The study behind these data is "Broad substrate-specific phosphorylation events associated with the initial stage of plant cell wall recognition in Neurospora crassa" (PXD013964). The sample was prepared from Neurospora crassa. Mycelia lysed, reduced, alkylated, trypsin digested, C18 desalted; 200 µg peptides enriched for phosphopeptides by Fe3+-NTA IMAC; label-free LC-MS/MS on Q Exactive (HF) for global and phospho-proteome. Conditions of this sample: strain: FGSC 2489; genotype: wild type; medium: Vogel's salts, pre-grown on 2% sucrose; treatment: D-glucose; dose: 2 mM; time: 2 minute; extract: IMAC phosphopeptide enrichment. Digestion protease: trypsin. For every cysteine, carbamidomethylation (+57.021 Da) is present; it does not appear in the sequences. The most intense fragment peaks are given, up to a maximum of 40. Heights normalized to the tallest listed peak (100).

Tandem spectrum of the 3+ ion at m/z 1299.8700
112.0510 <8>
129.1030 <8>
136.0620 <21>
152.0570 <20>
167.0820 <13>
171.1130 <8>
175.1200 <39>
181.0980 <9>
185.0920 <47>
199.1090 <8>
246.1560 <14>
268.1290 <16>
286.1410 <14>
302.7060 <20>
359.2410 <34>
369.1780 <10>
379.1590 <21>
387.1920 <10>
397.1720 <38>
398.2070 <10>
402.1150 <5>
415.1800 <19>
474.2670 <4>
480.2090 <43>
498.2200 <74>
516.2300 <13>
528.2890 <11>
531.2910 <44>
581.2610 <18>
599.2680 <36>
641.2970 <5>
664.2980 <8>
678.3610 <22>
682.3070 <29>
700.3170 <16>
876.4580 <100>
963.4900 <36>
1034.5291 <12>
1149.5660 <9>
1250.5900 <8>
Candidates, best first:
1. (-17.03)-QTTTTTTEPTAQQDQESNDNNDDDDDASPTFGDLAR | 90%
Modified residues: cyclisation to pyroglutamate on the N-terminus | Elemental formula: C154H233N45O74 | Error: +0.8 ppm | Explained intensity: 69% | Protein match: Small-subunit processome Utp12 domain-containing protein (NCU08421, Q7SBY7) | Position in protein: 88-123 | Species: Neurospora crassa | Stretches of unproven order: Q1-T4, T6-D25, P29-T30
Fragment annotation:
PT-CO internal: 171.1130
y1: 175.1200
PT-H2O internal: 181.0980
a2: 185.0920
PT internal: 199.1090
y2: 246.1560
a3: 286.1410
y3: 359.2410
b4-H2O: 397.1720
PTAQ internal: 398.2070
b4: 415.1800
y4: 474.2670
b5-H2O: 498.2200
b5: 516.2300
y5: 531.2910
b6-H2O: 599.2680
y6: 678.3610
b7-H2O: 700.3170
y8: 876.4580
y9: 963.4900
y10: 1034.5291
y11: 1149.5660